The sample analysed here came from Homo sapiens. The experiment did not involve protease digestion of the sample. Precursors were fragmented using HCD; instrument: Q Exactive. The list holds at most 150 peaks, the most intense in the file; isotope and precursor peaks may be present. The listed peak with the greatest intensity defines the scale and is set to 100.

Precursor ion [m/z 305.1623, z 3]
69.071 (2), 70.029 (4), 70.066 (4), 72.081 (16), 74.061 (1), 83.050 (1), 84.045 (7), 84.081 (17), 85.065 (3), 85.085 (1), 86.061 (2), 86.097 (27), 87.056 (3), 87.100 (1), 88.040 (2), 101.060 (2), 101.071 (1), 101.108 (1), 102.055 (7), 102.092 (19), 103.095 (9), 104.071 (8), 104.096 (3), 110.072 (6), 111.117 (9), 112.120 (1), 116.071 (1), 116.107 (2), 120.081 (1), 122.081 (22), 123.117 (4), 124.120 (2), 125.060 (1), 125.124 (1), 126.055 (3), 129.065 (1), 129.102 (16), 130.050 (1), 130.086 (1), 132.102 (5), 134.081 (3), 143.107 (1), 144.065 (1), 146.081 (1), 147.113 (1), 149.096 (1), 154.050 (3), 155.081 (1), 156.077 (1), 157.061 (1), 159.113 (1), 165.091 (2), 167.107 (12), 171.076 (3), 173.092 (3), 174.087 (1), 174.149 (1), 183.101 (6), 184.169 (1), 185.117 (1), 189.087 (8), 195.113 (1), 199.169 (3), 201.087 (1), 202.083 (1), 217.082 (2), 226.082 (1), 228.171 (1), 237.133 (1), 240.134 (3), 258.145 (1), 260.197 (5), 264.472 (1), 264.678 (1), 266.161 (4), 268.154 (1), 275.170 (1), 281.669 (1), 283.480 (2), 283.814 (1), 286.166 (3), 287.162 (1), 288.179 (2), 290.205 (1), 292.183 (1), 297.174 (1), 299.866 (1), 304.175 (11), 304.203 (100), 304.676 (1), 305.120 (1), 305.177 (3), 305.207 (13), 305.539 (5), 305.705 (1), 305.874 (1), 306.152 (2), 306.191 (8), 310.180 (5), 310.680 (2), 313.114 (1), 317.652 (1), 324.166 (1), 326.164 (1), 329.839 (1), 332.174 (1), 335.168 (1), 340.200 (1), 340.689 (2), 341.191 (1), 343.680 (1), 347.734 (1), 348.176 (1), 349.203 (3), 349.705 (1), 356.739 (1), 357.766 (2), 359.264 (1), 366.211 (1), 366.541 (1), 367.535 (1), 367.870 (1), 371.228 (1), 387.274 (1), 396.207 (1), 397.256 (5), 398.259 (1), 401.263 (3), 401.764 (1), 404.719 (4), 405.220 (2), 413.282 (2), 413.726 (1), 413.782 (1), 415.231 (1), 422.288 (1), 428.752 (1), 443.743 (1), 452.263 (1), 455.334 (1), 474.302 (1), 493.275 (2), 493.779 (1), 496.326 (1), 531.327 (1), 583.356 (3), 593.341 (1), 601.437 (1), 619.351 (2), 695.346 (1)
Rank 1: SENSVHKL (99%)
Modified residues: none
Calculated monoisotopic mass: 912.4665 Da
Share of listed intensity explained: 26%
Backbone bonds with an ion: 7 of 7
Protein match: Cleavage and polyadenylation specificity factor subunit 7 (CPSF7, Q8N684)
Protein's organism: Homo sapiens
Neutral mass: 912.465 Da
Peaks accounted for:
imm(V)	72.081
imm(E-H2O)	84.045
imm(K-NH3)	84.081
imm(K-NH3) isotope	85.085
imm(L/I)	86.097
imm(N)	87.056
imm(L/I) isotope	87.100
imm(K)	101.108
imm(E)	102.055
imm(H)	110.072
y1	132.102
a2	189.087
b2	217.082
y2	260.197
y5++	292.183
b3-H2O	313.114
int. SVH	324.166
y6-H2O++	340.200
y6-NH3++	340.689
y6-NH3++ isotope	341.191
y6++	349.203
y6++ isotope	349.705
y3	397.256
y3 isotope	398.259
y7-H2O++	404.719
y7-H2O++ isotope	405.220
y7++	413.726
int. SVHK	452.263
y4	496.326
y5	583.356